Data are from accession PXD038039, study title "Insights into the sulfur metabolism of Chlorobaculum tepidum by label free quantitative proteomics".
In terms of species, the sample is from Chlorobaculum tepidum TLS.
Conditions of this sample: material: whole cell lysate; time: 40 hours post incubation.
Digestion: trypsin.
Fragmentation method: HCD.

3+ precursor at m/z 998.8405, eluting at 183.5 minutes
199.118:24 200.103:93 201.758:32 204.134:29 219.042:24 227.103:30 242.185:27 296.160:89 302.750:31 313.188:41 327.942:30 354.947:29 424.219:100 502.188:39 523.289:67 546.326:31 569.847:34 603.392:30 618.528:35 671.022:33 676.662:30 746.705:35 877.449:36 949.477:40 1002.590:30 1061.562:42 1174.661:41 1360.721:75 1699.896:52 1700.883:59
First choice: [-18.0106]-EIAQVGTISANNDPEIGELIAEAMDKVGK
Certainty: long shot, 35%
Precursor neutral mass: 2993.500 Da
Peak annotations: 200.103 is internal AQ, 204.134 is y2, 227.103 is internal PE, 296.160 is b3, 313.188 is internal IAQ, 424.219 is b4, 523.289 is b5, 546.326 is y5, 877.449 is y8, 1061.562 is y10, 1174.661 is y11, 1360.721 is y13, 1699.896 is y16